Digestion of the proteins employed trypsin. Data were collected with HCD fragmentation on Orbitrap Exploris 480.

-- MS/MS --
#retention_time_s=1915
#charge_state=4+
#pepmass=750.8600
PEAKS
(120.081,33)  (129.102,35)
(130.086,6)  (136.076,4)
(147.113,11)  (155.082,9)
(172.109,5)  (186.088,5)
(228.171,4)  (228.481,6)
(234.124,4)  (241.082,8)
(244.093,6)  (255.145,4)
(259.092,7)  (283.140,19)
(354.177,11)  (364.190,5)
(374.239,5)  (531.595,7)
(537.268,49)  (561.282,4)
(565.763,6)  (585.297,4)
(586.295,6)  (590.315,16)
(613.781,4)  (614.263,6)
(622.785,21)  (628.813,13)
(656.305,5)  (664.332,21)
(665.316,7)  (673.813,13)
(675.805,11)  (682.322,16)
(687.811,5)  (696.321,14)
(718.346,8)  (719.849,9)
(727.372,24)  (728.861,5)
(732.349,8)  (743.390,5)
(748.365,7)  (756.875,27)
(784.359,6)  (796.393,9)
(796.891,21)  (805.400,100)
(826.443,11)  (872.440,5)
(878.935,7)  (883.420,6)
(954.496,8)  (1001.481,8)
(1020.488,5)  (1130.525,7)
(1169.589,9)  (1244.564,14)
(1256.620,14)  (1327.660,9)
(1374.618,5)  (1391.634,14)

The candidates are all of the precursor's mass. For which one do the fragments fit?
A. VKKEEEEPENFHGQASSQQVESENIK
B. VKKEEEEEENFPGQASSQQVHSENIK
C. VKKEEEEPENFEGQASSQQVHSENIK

Pick B, VKKEEEEEENFPGQASSQQVHSENIK.

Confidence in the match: 99%
Matched peaks: 120.081 immonium F; 129.102 y1-H2O; 130.086 y1-NH3; 147.113 y1; 155.082 PG internal; 186.088 GQ internal; 228.171 b2; 241.082 EE-H2O internal; 244.093 EN internal; 259.092 EE internal; 283.140 PGQ internal; 354.177 PGQA internal; 364.190 y6++; 374.239 y3; 537.268 y15+++; 565.763 b9++; 585.297 y10++; 586.295 y16+++; 590.315 y5; 613.781 b10-H2O++; 622.785 b10++; 628.813 y11++; 664.332 y12++; 687.811 b11-NH3++; 696.321 b11++; 719.849 y13-NH3++; 727.372 y6; 743.390 b6; 748.365 y14-NH3++; 756.875 y14++; 796.393 y15-H2O++; 796.891 y15-NH3++; 805.400 y15++; 826.443 y7; 872.440 b7; 878.935 y16++; 954.496 y8; 1001.481 b8; 1130.525 b9; 1169.589 y10; 1244.564 b10; 1256.620 y11; 1327.660 y12; 1374.618 b11-NH3; 1391.634 b11